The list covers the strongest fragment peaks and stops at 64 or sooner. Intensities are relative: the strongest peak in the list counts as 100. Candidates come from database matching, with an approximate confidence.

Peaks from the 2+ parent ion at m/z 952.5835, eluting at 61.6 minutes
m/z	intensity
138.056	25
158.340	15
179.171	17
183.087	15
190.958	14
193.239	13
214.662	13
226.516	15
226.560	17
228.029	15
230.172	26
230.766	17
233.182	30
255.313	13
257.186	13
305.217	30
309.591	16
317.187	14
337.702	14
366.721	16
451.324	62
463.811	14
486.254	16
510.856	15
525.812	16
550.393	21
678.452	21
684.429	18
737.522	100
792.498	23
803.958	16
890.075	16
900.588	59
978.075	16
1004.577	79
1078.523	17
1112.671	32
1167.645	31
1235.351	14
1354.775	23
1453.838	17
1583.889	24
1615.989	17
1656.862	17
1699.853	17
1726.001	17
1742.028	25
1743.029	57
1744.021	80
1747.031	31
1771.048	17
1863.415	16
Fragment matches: y1 +K(tmtpro) = 451.324 | y2 +V = 550.393 | y3 +Q = 678.452 | y4 +N = 792.498 | y6 +PD = 1004.577 | y7 +Y = 1167.645 | b1 +(tmtpro)-K(tmtpro) = 737.522 | b2 +Y = 900.588 | b4 +PD = 1112.671 | b6 +NQ = 1354.775 | b7 +V = 1453.838 | tag ion = 305.217
Top hit: (tmtpro)-K(tmtpro)YPDNQVK(tmtpro)
Certainty: secure
Molecular formula: C68[13C]21H145N15[15N]6O23
Theoretical neutral mass: 1903.1349 Da
Precursor error: +9.2 ppm
Matched intensity: 39%
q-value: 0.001
Source protein: Dedicator of cytokinesis protein 10 (Dock10, Q8BZN6)
Residues: 2088-2095
Protein's organism: Mus musculus
Observed mass: 1903.152 Da
Order taken from the database: P3-D4

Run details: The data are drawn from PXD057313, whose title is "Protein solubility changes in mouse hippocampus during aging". Derived from Mus musculus. Conditions of this sample: run type: fraction series; material: hippocampus; fraction: 7. Protease for the digest: trypsin. Setup: Orbitrap Exploris 480, HCD.